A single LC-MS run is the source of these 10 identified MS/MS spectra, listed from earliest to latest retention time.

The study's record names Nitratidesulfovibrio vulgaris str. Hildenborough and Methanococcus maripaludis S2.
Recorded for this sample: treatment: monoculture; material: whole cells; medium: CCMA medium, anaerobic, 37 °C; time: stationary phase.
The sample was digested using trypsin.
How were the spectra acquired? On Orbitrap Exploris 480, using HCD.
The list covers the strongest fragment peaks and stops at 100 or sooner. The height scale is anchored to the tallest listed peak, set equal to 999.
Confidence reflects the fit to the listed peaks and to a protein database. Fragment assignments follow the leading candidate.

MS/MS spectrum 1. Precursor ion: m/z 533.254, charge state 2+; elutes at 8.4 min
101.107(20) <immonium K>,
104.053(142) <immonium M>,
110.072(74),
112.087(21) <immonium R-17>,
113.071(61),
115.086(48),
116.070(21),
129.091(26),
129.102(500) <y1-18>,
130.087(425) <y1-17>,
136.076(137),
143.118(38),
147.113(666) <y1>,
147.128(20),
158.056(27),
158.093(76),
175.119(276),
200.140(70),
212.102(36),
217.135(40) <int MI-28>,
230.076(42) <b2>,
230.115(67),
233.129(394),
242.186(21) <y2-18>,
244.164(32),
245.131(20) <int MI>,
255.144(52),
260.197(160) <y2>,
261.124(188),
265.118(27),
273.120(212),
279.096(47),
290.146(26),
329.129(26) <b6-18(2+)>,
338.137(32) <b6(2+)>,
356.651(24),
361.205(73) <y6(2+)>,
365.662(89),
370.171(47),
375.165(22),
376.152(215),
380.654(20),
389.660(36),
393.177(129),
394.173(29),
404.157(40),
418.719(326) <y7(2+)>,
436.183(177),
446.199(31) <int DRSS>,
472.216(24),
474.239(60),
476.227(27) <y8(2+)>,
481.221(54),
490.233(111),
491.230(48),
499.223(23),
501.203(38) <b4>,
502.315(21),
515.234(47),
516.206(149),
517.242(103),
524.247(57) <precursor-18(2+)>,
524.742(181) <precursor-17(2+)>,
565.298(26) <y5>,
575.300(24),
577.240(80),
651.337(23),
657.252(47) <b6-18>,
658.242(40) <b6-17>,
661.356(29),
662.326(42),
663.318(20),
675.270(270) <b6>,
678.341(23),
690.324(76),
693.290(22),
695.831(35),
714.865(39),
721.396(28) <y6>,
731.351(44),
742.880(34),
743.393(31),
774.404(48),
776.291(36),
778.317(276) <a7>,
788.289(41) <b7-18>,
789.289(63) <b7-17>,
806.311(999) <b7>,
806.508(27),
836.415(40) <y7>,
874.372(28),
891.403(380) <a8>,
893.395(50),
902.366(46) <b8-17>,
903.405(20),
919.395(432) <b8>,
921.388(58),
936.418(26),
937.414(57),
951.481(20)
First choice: NDDRSSMIK 99%
Taxon: Methanococcus maripaludis

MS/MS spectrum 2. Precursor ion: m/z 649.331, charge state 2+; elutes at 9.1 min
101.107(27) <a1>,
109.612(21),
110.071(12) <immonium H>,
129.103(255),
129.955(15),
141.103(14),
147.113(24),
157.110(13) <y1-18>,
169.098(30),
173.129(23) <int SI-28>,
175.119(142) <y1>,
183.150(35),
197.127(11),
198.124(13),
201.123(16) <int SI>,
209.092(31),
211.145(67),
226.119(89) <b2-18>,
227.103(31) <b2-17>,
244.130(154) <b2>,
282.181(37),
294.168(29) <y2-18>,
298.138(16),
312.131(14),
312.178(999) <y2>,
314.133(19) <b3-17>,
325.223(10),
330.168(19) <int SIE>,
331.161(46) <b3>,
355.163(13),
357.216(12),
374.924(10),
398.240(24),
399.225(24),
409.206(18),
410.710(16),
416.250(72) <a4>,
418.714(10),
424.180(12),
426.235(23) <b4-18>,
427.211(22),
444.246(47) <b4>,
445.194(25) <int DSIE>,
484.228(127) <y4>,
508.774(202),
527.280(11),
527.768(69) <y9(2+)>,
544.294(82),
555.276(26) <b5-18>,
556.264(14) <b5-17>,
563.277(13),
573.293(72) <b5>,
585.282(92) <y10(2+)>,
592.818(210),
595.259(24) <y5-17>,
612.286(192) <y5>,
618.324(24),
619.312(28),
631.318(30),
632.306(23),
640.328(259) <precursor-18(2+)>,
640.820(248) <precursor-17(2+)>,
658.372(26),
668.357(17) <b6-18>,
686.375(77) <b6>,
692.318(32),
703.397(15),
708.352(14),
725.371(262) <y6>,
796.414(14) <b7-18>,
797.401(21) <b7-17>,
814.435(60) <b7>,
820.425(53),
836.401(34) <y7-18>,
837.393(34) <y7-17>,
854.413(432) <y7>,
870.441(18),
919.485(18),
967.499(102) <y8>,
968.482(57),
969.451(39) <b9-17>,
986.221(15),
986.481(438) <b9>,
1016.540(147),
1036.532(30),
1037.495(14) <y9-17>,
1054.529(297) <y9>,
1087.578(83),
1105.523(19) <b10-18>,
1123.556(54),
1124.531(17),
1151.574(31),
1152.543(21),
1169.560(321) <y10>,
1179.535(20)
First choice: KDSIELQGDHR 99%
Taxon: Methanococcus maripaludis
Likely also present: LPAPVKEGNSSAK [z=2] - y1 147.11, b2 211.15, b3 282.18, y6 563.28, y7 692.32, y9 919.49, y10 1016.54, y11 1087.58

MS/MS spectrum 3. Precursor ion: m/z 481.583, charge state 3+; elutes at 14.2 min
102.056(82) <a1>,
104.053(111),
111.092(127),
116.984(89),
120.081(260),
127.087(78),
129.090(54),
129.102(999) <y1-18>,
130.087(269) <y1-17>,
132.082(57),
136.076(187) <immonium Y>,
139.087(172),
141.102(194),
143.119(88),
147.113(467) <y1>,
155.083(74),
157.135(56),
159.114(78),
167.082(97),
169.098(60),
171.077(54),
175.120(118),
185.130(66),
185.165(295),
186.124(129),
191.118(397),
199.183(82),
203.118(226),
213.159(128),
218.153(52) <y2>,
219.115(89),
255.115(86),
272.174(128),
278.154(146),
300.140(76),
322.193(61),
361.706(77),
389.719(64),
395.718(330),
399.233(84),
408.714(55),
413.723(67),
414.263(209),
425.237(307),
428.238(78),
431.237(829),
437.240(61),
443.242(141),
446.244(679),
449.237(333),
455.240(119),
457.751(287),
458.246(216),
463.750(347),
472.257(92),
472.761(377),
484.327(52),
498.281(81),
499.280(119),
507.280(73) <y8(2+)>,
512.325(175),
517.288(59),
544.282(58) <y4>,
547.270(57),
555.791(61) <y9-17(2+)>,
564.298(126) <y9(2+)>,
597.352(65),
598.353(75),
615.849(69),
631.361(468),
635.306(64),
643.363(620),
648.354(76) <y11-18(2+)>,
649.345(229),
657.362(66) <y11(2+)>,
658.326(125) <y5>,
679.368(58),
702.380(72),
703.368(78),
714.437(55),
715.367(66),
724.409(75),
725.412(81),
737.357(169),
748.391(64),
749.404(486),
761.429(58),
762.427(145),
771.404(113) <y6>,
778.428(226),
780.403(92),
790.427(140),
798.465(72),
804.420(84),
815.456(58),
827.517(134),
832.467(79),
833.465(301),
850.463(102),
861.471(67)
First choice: ESVNNKINYYAK 90%
Taxon: Methanococcus maripaludis

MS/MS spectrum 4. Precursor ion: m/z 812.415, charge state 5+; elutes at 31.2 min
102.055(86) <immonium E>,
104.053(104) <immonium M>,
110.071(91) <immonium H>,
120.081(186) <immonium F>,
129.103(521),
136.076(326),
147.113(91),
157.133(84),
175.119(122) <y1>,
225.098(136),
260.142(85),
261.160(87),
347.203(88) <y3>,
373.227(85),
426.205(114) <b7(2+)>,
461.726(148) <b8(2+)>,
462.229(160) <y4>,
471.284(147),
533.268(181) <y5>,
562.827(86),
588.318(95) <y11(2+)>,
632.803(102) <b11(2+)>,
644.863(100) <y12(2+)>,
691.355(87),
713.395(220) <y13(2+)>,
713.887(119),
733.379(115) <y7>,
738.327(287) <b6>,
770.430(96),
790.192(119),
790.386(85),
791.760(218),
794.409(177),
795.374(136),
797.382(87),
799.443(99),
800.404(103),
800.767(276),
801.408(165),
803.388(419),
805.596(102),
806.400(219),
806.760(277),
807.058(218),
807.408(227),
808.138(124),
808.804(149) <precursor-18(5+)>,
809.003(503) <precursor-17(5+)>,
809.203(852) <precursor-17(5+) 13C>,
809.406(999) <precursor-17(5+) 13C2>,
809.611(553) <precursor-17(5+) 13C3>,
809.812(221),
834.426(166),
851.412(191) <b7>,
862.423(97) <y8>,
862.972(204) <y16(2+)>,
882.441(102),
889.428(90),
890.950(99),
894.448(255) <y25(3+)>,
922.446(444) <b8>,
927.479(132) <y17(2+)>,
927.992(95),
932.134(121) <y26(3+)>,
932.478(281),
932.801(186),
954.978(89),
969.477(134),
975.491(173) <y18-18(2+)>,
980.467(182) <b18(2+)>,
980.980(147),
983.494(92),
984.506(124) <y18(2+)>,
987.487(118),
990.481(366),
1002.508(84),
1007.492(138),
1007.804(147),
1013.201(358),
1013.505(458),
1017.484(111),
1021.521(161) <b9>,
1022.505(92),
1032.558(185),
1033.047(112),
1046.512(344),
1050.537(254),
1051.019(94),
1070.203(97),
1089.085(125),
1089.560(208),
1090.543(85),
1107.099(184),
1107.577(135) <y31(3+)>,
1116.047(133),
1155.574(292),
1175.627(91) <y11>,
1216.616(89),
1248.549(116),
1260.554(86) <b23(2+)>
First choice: TRMSFDLAVNELGGHSLMMNEGEIHLGKKESIADTAR 90%
Taxon: Methanococcus maripaludis

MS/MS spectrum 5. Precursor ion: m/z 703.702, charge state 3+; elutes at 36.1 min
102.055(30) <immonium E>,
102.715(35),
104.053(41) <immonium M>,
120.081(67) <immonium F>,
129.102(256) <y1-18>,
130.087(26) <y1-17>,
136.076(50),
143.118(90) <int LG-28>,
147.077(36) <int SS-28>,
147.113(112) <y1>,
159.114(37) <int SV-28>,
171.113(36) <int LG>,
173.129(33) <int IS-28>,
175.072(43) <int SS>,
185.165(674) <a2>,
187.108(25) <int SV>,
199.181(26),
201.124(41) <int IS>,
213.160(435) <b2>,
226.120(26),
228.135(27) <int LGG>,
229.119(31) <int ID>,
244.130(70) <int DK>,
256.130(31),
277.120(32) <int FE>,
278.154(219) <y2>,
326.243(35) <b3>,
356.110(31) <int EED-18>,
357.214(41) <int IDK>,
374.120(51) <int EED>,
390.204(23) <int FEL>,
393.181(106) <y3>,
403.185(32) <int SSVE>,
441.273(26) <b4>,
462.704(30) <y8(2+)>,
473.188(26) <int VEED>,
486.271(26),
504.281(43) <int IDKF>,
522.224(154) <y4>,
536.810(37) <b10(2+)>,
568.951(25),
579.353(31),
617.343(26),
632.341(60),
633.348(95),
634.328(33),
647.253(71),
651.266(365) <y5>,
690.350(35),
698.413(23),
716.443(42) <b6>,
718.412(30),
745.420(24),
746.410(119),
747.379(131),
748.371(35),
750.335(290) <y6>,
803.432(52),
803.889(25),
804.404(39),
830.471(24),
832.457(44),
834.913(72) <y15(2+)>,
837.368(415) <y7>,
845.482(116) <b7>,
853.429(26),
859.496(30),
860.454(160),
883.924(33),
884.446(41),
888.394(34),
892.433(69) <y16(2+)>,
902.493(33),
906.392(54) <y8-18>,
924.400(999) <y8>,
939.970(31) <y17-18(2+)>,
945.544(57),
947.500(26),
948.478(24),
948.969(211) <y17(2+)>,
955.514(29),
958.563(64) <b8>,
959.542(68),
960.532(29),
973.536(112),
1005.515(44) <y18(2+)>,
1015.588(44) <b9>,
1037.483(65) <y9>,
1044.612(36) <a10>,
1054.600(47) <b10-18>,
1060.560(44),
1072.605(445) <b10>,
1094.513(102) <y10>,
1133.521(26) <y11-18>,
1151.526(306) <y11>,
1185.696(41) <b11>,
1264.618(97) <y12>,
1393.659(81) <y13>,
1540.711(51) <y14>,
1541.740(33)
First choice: VLIDKFELGGISSVEEDMK 99%
Taxon: Methanococcus maripaludis

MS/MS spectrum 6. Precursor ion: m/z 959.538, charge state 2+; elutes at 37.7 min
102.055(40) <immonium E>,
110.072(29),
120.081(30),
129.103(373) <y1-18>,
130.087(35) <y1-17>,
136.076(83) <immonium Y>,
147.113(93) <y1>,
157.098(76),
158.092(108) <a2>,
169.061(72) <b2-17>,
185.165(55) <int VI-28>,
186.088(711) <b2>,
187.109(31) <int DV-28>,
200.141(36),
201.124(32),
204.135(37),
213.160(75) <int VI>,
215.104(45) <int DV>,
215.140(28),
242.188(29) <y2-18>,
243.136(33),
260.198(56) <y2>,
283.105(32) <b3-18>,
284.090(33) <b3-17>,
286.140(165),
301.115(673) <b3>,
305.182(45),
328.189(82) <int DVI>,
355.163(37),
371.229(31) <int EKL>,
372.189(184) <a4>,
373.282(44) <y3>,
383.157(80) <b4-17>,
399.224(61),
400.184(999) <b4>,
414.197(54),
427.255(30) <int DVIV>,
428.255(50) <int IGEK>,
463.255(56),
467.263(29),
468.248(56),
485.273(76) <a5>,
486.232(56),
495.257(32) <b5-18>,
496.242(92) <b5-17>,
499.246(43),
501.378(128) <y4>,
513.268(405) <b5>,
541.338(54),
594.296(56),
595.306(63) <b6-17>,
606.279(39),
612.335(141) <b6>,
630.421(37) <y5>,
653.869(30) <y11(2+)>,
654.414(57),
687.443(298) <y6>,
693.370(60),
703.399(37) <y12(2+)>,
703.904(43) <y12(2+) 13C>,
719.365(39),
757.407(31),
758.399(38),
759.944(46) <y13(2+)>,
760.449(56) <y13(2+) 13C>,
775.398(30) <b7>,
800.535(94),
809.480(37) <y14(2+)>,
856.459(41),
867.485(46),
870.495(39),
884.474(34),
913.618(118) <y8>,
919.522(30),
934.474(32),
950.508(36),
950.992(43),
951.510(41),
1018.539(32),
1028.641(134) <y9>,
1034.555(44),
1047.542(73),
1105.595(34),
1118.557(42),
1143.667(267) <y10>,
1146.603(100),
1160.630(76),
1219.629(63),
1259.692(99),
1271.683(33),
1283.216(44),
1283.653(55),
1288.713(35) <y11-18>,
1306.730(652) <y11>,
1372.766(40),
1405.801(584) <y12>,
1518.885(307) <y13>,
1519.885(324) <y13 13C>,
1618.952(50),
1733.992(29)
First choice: NADVIVYDDLIGEKLLK 99%
Taxon: Methanococcus maripaludis
Likely also present: GVEIKTEILEGTPSKEIVEYAEAKNADLIVMGTTGK [z=4] - b2 157.10, y2 204.14, b3 286.14, y3 305.18, b4 399.22, y5 463.26, y6 594.30, b7 757.41, b8 870.50, y10 1034.56, y11 1105.60

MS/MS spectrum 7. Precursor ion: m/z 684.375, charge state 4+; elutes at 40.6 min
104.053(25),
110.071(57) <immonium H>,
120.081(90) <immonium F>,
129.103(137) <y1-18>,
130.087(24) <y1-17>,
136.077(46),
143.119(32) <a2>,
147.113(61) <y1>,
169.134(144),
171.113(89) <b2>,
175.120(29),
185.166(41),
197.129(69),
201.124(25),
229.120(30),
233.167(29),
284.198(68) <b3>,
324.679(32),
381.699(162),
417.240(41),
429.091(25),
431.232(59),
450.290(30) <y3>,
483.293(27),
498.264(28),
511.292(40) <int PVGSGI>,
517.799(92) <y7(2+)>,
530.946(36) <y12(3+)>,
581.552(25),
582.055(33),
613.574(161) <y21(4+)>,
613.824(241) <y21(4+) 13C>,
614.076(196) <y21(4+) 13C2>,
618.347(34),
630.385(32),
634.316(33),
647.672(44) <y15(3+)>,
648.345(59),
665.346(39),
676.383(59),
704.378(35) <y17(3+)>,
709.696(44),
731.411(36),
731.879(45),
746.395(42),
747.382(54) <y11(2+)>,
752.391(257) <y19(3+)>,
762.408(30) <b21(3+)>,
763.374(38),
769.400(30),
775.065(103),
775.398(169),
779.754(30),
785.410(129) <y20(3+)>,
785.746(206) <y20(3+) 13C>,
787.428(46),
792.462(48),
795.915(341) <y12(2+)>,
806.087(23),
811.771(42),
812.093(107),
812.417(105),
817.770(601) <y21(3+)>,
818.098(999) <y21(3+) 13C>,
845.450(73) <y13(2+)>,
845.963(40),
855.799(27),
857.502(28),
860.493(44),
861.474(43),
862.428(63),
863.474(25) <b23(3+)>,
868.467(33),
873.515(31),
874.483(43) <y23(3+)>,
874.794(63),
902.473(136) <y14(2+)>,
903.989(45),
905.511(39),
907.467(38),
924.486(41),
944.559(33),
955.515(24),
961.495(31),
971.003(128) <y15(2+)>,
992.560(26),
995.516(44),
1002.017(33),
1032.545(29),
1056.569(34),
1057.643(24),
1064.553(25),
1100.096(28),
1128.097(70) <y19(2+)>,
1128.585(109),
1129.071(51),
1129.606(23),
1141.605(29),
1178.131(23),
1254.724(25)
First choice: LGLPVGSGIHNVPSAWDWLREFRK 99%
Taxon: Methanococcus maripaludis

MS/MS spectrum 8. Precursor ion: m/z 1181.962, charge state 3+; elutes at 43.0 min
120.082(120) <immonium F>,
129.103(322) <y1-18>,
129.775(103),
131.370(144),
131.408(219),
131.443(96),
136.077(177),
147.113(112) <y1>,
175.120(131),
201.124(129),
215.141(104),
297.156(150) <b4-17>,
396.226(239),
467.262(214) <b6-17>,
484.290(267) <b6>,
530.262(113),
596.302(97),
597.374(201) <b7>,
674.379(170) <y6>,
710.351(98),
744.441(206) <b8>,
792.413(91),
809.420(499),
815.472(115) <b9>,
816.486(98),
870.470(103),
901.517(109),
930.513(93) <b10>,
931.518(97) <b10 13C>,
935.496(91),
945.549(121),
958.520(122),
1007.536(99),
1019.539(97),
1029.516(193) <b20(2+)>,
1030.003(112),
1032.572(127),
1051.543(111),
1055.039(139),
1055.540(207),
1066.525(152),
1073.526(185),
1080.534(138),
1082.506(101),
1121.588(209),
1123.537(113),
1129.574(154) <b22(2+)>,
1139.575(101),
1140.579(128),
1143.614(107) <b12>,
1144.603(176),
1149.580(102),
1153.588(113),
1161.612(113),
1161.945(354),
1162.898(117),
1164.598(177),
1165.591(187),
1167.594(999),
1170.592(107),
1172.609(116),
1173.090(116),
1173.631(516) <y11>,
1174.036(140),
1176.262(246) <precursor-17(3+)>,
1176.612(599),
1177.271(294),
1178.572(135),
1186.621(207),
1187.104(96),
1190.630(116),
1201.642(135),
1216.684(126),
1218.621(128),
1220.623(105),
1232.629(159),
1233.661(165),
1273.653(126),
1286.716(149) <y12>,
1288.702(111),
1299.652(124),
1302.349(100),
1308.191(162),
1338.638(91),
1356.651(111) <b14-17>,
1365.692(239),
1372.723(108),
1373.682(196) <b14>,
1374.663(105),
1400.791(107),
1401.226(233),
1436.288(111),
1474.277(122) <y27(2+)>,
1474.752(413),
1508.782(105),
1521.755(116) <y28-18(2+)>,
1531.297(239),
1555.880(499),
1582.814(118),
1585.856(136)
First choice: GKAGGILFADNVDDANEKIESLIGNTVKGELVEK 90%
Taxon: Methanococcus maripaludis

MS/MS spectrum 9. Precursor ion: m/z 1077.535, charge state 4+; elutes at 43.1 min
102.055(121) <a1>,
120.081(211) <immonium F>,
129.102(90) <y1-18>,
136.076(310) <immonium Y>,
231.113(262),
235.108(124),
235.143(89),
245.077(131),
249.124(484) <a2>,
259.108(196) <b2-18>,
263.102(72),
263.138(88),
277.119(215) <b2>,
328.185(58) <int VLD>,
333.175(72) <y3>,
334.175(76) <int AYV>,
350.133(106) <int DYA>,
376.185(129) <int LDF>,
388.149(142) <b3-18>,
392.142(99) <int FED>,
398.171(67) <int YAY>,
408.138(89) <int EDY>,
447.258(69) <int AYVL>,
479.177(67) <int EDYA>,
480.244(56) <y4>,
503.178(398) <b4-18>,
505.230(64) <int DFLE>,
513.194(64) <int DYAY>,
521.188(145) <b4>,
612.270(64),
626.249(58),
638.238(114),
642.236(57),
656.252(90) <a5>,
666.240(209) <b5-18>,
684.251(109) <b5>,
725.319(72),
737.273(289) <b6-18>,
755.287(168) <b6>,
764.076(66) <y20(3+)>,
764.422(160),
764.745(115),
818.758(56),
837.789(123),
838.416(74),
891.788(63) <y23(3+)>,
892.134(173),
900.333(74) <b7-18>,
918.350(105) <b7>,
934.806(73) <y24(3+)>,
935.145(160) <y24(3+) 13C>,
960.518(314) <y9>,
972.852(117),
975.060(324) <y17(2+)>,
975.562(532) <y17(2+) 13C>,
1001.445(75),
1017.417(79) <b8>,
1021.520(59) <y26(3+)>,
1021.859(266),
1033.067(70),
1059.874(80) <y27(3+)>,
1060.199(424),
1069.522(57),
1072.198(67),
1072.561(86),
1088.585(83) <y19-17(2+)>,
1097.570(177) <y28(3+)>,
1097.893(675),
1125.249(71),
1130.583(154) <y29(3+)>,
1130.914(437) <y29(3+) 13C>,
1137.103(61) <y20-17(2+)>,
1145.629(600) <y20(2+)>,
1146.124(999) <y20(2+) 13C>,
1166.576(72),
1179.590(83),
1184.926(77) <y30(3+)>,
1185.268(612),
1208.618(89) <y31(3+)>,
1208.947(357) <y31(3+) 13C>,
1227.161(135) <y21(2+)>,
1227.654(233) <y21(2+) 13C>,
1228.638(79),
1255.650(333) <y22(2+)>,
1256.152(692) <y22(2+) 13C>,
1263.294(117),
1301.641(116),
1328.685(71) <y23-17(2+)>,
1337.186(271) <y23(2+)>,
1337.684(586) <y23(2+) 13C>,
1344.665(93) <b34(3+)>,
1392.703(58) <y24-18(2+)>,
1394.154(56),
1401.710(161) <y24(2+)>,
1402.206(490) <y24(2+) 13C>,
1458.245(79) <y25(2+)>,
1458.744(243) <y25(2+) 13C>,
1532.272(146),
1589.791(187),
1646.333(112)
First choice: EFEDYAYVLDFLEYGYPEDTRPLHQKKPIAQAFGEK 99%
Taxon: Methanococcus maripaludis

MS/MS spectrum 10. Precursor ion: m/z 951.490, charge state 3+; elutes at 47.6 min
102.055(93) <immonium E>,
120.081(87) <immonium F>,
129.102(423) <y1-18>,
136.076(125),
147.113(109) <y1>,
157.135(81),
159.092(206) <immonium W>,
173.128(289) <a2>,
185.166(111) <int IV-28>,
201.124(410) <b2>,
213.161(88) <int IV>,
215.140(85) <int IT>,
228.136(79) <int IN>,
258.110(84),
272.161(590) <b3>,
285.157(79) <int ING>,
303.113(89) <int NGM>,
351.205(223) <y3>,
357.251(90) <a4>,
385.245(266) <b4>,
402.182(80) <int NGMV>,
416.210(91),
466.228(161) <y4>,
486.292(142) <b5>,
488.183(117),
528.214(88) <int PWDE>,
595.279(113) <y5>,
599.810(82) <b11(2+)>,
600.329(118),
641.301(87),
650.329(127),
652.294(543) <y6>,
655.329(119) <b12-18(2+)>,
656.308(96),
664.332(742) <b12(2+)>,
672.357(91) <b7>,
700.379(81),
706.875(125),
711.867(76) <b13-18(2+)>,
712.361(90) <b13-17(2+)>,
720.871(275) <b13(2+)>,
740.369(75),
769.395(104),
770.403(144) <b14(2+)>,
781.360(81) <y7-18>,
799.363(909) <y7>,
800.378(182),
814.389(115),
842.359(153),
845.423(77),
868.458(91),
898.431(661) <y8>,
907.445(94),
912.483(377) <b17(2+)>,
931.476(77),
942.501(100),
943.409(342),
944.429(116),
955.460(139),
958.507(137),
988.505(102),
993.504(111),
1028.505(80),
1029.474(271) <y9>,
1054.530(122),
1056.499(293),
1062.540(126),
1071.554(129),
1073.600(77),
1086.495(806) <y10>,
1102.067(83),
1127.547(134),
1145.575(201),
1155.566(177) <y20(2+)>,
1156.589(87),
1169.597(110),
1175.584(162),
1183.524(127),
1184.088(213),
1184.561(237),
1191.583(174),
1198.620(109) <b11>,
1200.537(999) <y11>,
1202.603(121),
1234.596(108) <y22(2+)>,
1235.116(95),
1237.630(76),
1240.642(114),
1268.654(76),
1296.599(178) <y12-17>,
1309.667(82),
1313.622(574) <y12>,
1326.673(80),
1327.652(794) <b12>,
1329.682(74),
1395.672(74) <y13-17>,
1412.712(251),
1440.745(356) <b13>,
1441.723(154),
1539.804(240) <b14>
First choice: SLAITGEKPWDEIVINGMVFGEDGFK 90%
Taxon: Methanococcus maripaludis